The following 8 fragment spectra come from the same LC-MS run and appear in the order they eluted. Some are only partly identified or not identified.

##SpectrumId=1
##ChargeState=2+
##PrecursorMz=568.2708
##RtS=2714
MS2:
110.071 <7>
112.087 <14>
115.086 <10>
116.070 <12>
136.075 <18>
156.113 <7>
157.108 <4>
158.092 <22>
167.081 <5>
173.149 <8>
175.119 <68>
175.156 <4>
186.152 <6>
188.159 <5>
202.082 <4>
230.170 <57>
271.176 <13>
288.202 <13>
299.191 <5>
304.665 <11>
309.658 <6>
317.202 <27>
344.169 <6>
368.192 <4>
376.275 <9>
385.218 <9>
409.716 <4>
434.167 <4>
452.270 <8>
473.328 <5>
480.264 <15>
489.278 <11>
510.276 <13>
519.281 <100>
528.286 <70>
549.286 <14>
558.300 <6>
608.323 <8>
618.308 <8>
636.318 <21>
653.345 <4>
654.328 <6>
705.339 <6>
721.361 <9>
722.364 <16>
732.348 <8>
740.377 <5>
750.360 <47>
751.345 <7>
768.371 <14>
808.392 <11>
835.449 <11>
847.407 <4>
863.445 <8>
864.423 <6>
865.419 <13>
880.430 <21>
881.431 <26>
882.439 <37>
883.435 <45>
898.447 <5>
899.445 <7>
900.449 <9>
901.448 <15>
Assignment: [+229.1629]-SYS[+79.9663]SNLR [very likely, 95%]
Modifications: a TMT 6/10/11-plex tag on the N-terminus and phosphorylation on S3; Elemental formula: C42[13C]4H76N12[15N]O18P; Monoisotopic mass: 1134.5273 Da; Neutral mass: 1134.527 Da
Labelled peaks:
- y1, 175.119
- y2, 288.202
- y4, 489.278
- b1, 317.202
- b2, 480.264
- y1-H2O, 157.108
- y1-NH3, 158.092
- y2-NH3, 271.176
- y3-NH3, 385.218
- y5-H3PO4, 558.300
- y6-H3PO4, 721.361
- b3-H3PO4, 549.286
- b4-H3PO4, 636.318
- b5-H3PO4, 750.360
- b6-H3PO4, 863.445
- a2, 452.270
- p-H3PO4++, 519.281
- internal SN, 202.082
- R-NH3 immonium, 112.087
- Y immonium, 136.075
- tag ion, 230.170

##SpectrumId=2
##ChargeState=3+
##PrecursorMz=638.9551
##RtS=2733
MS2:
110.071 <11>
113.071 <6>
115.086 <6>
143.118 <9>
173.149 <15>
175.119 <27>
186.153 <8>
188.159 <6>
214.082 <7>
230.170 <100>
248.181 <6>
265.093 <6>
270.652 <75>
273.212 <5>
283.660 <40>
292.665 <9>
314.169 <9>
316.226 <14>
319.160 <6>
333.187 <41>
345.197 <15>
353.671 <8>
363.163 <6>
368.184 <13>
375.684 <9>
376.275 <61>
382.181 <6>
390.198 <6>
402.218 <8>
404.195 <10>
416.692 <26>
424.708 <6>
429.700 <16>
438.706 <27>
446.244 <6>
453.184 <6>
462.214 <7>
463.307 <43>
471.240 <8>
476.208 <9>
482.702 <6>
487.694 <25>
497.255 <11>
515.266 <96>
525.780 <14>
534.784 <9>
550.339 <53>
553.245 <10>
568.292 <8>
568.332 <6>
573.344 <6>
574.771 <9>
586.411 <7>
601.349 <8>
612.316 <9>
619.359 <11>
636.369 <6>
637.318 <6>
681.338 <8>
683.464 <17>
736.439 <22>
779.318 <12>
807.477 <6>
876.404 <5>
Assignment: [+229.1629]-DTS[+79.9663]PS[+79.9663]SGSAVSSSK[+229.1629] [likely, 65%] / [+229.1629]-DTS[+79.9663]PSS[+79.9663]GSAVSSSK[+229.1629] [long shot, 20%] / [+229.1629]-DTS[+79.9663]PSSGS[+79.9663]AVSSSK[+229.1629] [long shot, 15%]
Neutral mass: 1913.843 Da
Labelled peaks for the leading candidate:
- y1, 376.275
- y2, 463.307
- y3, 550.339
- y5, 736.439
- y6, 807.477
- b1, 345.197
- b2, 446.244
- y4-H2O, 619.359
- b3-H3PO4, 515.266
- b4-H3PO4, 612.316
- b5-H3PO4, 779.318
- tag ion, 230.170

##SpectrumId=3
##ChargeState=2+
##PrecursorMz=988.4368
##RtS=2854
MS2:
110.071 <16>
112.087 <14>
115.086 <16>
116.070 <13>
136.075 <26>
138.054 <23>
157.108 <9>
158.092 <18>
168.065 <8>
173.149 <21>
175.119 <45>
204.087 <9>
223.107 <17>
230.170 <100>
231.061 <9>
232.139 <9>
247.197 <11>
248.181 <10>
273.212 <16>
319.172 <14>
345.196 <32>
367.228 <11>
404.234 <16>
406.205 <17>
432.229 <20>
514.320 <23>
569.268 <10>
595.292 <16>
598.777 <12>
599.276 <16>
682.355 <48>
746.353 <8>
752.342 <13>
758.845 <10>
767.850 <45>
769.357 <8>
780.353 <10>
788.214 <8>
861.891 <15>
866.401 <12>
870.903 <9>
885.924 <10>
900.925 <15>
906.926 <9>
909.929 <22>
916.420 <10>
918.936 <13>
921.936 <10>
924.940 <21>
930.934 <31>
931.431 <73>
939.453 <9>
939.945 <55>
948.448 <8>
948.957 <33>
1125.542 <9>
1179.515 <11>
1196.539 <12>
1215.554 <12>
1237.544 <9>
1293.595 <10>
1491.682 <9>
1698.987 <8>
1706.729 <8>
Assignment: [+229.1629]-DSYSSSRS[+79.9663]DLYSSGR [likely, 75%] / [+229.1629]-DSYSSS[+79.9663]RSDLYSSGR [long shot, 15%] / [+229.1629]-DSYS[+79.9663]SSRSDLYSSGR [long shot, 5%]
Neutral mass: 1974.859 Da
Labelled peaks for the leading candidate:
- y1, 175.119
- y2, 232.139
- y3, 319.172
- y4, 406.205
- y5, 569.268
- y6, 682.355
- b1, 345.196
- b2, 432.229
- b3, 595.292
- b5, 769.357
- y1-H2O, 157.108
- y1-NH3, 158.092
- y7-NH3, 780.353
- y8-H3PO4, 866.401
- b9-H3PO4, 1196.539
- b9-H3PO4++, 598.777
- a2, 404.234
- p-H3PO4++, 939.453
- R-NH3 immonium, 112.087
- Y immonium, 136.075
- tag ion, 230.170
- b9-H3PO4++ iso1, 599.276

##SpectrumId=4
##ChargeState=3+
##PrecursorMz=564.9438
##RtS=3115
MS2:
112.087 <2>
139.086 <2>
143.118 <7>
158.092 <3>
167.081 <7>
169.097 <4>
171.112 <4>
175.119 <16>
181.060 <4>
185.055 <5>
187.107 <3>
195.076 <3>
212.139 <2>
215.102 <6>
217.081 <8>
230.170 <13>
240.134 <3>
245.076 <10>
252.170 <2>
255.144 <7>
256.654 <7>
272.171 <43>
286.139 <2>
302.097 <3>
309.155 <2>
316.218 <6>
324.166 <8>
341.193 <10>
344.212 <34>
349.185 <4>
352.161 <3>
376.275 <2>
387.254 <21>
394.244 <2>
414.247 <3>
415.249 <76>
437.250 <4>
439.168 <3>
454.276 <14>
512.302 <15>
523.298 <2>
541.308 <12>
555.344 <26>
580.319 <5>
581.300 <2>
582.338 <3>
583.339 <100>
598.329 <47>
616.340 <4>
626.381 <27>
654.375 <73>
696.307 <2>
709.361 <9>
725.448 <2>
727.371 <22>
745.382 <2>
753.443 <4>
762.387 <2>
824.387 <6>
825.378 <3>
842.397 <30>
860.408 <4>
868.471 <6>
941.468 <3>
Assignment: [+229.1629]-NAPAAVDEGSIS[+79.9663]PR [near certain, 99%]
Modifications: a TMT 6/10/11-plex tag on the N-terminus and phosphorylation on S12; Elemental formula: C65[13C]4H115N19[15N]O27P; Monoisotopic mass: 1691.8083 Da; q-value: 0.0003; Neutral mass: 1691.810 Da
Labelled peaks:
- y1, 175.119
- y2, 272.171
- y3, 439.168
- y6, 696.307
- b1, 344.212
- b2, 415.249
- b3, 512.302
- b4, 583.339
- b5, 654.375
- b6, 753.443
- b7, 868.471
- y1-NH3, 158.092
- y2-NH3, 255.144
- y3-H3PO4, 341.193
- y4-H3PO4, 454.276
- y5-H3PO4, 541.308
- y6-H3PO4, 598.329
- y7-H3PO4, 727.371
- y8-H3PO4, 842.397
- y9-H3PO4, 941.468
- a1, 316.218
- a2, 387.254
- a4, 555.344
- a5, 626.381
- a6, 725.448
- internal AV-CO, 143.118
- internal AP, 169.097
- internal AV, 171.112
- internal VD-CO, 187.107
- internal VD, 215.102
- internal DE-CO, 217.081
- internal APA, 240.134
- internal DE, 245.076
- internal AVD, 286.139
- internal DEG, 302.097
- R-NH3 immonium, 112.087
- tag ion, 230.170

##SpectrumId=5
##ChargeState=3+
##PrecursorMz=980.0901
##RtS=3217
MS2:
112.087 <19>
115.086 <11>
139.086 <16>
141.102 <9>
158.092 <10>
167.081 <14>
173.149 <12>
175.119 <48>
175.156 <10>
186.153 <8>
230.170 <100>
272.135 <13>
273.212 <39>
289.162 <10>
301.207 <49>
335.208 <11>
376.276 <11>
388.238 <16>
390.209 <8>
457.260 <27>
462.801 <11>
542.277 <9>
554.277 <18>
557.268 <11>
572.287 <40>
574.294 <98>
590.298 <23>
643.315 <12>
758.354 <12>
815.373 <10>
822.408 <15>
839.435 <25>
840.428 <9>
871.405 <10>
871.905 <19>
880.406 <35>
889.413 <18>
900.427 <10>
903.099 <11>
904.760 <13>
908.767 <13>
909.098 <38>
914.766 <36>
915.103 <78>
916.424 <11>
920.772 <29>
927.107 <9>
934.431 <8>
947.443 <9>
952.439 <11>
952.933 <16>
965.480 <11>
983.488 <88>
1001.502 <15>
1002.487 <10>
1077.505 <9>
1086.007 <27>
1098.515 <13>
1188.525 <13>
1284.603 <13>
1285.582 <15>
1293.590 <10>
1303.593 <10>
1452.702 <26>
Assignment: [+229.1629]-ASSDGEGTMS[+79.9663]RPASVDGSPVS[+79.9663]PSTNR [toss-up, 45%] / [+229.1629]-ASS[+79.9663]DGEGTMSRPASVDGSPVS[+79.9663]PSTNR [toss-up, 45%]
Neutral mass: 2937.248 Da
Labelled peaks for the leading candidate:
- y1, 175.119
- y2, 289.162
- y3, 390.209
- y5, 574.294
- b1, 301.207
- b2, 388.238
- b4, 590.298
- b8, 934.431
- y1-NH3, 158.092
- y2-NH3, 272.135
- y5-NH3, 557.268
- y6-H3PO4, 643.315
- y8-H3PO4, 839.435
- y10-H3PO4, 983.488
- y11-H3PO4, 1098.515
- y15-H3PO4, 1452.702
- b3-H2O, 457.260
- b4-H2O, 572.287
- b6-H2O, 758.354
- b7-H2O, 815.373
- b8-H2O, 916.424
- b16-H3PO4++, 880.406
- b18-H3PO4++, 952.439
- a1, 273.212
- R-NH3 immonium, 112.087
- tag ion, 230.170
- b18-H3PO4++ iso1, 952.933

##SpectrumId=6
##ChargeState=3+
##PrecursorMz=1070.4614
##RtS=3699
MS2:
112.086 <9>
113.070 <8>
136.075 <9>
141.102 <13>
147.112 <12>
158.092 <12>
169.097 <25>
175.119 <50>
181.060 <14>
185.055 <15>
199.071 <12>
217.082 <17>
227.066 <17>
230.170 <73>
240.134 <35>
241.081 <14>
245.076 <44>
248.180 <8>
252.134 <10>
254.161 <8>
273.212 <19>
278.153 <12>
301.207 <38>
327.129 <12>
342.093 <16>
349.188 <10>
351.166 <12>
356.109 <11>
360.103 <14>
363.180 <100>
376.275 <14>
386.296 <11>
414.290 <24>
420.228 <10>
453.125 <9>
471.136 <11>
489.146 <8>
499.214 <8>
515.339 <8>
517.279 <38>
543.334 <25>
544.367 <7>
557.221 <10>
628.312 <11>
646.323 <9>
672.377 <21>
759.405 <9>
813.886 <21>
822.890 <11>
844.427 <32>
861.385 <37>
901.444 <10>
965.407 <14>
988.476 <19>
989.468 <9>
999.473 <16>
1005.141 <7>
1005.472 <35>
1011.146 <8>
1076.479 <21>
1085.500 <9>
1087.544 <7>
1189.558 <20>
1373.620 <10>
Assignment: [+229.1629]-ALEEGDGSVSGSS[+79.9663]PRS[+79.9663]DISQPASQDGMR [toss-up, 55%] / [+229.1629]-ALEEGDGSVS[+79.9663]GSS[+79.9663]PRSDISQPASQDGMR [long shot, 10%] / [+229.1629]-ALEEGDGSVSGS[+79.9663]S[+79.9663]PRSDISQPASQDGMR [long shot, 10%] / [+229.1629]-ALEEGDGSVS[+79.9663]GSSPRS[+79.9663]DISQPASQDGMR [long shot, 10%] / anything else [long shot, 15%]
Neutral mass: 3208.362 Da
Labelled peaks for the leading candidate:
- y1, 175.119
- y3, 363.180
- y8, 861.385
- y10, 1076.479
- y11, 1189.558
- b1, 301.207
- b2, 414.290
- b3, 543.334
- b4, 672.377
- b6, 844.427
- b7, 901.444
- b8, 988.476
- b9, 1087.544
- y1-NH3, 158.092
- y13-H3PO4, 1373.620
- y15-H3PO4++, 813.886
- a1, 273.212
- a2, 386.296
- a3, 515.339
- internal PA-CO, 141.102
- internal PA, 169.097
- internal PR, 254.161
- internal PASQD, 499.214
- R-NH3 immonium, 112.086
- tag ion, 230.170

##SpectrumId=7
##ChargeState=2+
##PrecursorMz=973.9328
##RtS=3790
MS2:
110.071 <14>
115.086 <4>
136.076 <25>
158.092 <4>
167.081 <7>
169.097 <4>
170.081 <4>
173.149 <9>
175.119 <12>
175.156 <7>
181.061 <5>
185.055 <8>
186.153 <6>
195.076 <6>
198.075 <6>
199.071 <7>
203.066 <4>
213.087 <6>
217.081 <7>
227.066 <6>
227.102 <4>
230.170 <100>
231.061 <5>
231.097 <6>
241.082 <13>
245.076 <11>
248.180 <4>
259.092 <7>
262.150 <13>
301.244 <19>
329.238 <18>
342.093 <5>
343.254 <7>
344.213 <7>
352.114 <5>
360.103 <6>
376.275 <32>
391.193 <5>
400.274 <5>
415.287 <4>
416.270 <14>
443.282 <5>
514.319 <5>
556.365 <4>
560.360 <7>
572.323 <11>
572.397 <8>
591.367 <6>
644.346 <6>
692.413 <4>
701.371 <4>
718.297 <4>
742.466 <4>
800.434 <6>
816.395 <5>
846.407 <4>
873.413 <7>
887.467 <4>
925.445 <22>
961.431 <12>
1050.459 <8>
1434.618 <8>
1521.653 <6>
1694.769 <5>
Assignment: [+229.1629]-VSPASESPFS[+79.9663]EEESR [very likely, 95%]
Modifications: a TMT 6/10/11-plex tag on the N-terminus and phosphorylation on S10; Elemental formula: C76[13C]4H125N19[15N]O34P; Monoisotopic mass: 1945.8509 Da; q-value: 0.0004; Neutral mass: 1945.851 Da
Labelled peaks:
- y1, 175.119
- y2, 262.150
- y3, 391.193
- b1, 329.238
- b2, 416.270
- b6, 800.434
- b7, 887.467
- y1-NH3, 158.092
- y6-H3PO4, 718.297
- a1, 301.244
- tag ion, 230.170

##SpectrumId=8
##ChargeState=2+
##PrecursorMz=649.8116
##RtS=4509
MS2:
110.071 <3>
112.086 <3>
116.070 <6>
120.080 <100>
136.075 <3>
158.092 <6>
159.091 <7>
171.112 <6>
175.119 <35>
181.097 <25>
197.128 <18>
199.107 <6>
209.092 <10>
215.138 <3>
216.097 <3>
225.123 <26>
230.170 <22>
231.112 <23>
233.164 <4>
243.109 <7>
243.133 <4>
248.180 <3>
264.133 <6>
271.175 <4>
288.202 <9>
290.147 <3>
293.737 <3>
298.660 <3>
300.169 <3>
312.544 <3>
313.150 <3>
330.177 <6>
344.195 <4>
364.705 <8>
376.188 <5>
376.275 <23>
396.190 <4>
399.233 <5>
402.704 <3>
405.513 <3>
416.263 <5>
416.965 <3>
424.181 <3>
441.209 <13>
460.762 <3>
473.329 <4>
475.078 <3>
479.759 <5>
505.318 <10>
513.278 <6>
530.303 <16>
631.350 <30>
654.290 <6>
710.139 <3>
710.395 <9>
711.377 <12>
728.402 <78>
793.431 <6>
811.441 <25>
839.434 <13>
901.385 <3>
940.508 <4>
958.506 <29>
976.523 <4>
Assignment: [+42.0106]-SIFT[+79.9663]PTNQIR [near certain, 99%]
Modifications: acetylation on the N-terminus and phosphorylation on T4; Elemental formula: C54H88N15O20P; Monoisotopic mass: 1297.6068 Da; Neutral mass: 1297.609 Da
Labelled peaks:
- y1, 175.119
- y2, 288.202
- y3, 416.263
- y4, 530.303
- y5, 631.350
- y6, 728.402
- y6++, 364.705
- b2, 243.133
- y1-NH3, 158.092
- y2-NH3, 271.175
- y3-NH3, 399.233
- y4-NH3, 513.278
- y6-H2O, 710.395
- y6-NH3, 711.377
- y7-H3PO4, 811.441
- y8-H3PO4, 958.506
- y8-H3PO4++, 479.759
- b2-H2O, 225.123
- a2, 215.138
- internal PT-CO, 171.112
- internal PT-H2O, 181.097
- internal PT, 199.107
- internal TN, 216.097
- internal NQ, 243.109
- internal PTN, 313.150
- internal PTNQ, 441.209
- R-NH3 immonium, 112.086
- F immonium, 120.080

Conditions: The sample was obtained from Homo sapiens. Conditions of this sample: strain: KKU-055; material: biliary tract cancer cells; extract: IMAC phosphopeptide enrichment. Digested with trypsin. The instrument in this experiment was Q Exactive.